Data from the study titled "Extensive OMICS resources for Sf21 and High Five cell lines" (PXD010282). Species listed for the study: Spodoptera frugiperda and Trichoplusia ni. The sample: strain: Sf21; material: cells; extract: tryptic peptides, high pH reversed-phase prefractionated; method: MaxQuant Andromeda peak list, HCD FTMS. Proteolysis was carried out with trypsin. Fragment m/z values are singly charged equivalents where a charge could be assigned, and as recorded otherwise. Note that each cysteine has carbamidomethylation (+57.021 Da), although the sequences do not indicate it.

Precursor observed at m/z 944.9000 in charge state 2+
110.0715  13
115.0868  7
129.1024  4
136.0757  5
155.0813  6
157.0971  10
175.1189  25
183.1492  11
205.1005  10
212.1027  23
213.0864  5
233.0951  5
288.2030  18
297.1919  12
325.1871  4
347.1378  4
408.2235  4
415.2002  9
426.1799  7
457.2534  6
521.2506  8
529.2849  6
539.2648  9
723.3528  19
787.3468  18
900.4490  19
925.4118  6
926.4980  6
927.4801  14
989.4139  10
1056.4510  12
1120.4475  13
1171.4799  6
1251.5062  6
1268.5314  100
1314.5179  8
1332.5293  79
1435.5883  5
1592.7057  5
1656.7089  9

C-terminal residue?
Arginine, written R.

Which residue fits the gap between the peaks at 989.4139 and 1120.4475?
That is a gap of 131.0336, so it matches methionine (M) (residue mass 131.0405).

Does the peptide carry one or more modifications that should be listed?
Yes. To report: oxidation on M15.

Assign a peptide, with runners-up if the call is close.
TMGGPLPDMSDHEAM[Oxidation]QR (prob. 99%)

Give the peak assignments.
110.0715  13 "H immonium"
115.0868  7 "?"
129.1024  4 "?"
136.0757  5 "?"
155.0813  6 "?"
157.0971  10 "?"
175.1189  25 "y1"
183.1492  11 "?"
205.1005  10 "a2"
212.1027  23 "int. GGP"
213.0864  5 "?"
233.0951  5 "b2"
288.2030  18 "?"
297.1919  12 "?"
325.1871  4 "int. GGPL"
347.1378  4 "b4"
408.2235  4 "?"
415.2002  9 "?"
426.1799  7 "b5-H2O"
457.2534  6 "y4-CH4SO"
521.2506  8 "y4"
529.2849  6 "?"
539.2648  9 "b6-H2O"
723.3528  19 "y6-CH4SO"
787.3468  18 "y6"
900.4490  19 "?"
925.4118  6 "y8-CH4SO"
926.4980  6 "?"
927.4801  14 "?"
989.4139  10 "y8"
1056.4510  12 "y9-CH4SO"
1120.4475  13 "y9"
1171.4799  6 "y10-CH4SO"
1251.5062  6 "?"
1268.5314  100 "y11-CH4SO"
1314.5179  8 "y11-H2O"
1332.5293  79 "y11"
1435.5883  5 "?"
1592.7057  5 "y15-CH4SO"
1656.7089  9 "y15"

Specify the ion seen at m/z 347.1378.
What appears at m/z 347.1378 is b4, namely the first 4 residues (TMGG), charge 1+.